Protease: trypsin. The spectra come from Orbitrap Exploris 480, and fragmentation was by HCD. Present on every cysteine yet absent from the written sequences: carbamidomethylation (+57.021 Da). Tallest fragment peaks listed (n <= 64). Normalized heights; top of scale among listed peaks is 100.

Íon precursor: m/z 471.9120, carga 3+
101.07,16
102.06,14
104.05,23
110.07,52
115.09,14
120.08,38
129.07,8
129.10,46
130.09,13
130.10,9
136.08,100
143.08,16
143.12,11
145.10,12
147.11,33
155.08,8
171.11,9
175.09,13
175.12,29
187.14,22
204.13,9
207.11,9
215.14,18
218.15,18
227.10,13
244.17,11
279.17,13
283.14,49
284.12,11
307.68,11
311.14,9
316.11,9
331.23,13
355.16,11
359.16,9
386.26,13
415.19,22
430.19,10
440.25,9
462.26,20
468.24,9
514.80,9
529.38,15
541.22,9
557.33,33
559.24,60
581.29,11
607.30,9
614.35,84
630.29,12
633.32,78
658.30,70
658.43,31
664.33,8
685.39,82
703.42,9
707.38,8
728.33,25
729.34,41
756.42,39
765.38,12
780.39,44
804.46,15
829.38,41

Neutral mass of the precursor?
From (m/z − 1.00728) × 3 we get 1412.714 Da.

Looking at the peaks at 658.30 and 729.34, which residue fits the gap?
Gap: 71.04 | Match: alanine (A) | Residue mass: 71.04

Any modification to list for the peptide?
None.

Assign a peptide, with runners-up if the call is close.
DKDAEVAAGPEIAK
Posterior probability: 99%

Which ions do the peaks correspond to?
* 147.11 = y1
* 218.15 = y2
* 331.23 = y3
* 557.33 = y5
* 279.17 = y5^2
* 614.35 = y6
* 307.68 = y6^2
* 685.39 = y7
* 756.42 = y8
* 359.16 = b3
* 430.19 = b4
* 559.24 = b5
* 658.30 = b6
* 729.34 = b7
* 129.10 = y1-H2O
* 130.09 = y1-NH3
* 227.10 = b2-NH3
* 541.22 = b5-H2O
* 316.11 = DAE internal
* 355.16 = AGPE internal
* 102.06 = Imm-E